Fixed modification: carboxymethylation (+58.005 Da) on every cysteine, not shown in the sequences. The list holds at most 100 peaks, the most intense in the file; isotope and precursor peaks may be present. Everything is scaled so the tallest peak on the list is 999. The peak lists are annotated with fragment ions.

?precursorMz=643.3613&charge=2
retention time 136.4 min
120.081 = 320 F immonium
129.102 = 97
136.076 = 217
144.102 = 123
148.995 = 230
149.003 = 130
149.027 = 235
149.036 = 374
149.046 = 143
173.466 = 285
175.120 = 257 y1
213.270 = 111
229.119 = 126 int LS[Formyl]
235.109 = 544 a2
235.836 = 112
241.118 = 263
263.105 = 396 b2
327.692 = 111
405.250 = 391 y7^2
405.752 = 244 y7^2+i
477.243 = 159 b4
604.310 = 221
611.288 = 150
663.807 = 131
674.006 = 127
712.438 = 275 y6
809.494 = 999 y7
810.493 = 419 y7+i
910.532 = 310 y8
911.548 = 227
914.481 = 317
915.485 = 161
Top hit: DFLTPPLLS[Formyl]VR - 0.85
Mods: formylation on S9
Chemical formula: C60H96N14O17
Precursor mass error: +0.2 ppm
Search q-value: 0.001
Observed mass: 1284.708 Da

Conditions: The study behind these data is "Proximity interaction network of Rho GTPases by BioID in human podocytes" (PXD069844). Source organism: Homo sapiens. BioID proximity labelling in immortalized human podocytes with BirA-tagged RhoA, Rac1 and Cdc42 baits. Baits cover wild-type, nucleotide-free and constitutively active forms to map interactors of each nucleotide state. Recorded for this sample: material: immortalized podocytes, streptavidin pulldown; treatment: BioID bait Cdc42; genotype: wild type. The protease here was trypsin. Instrument | Orbitrap Fusion.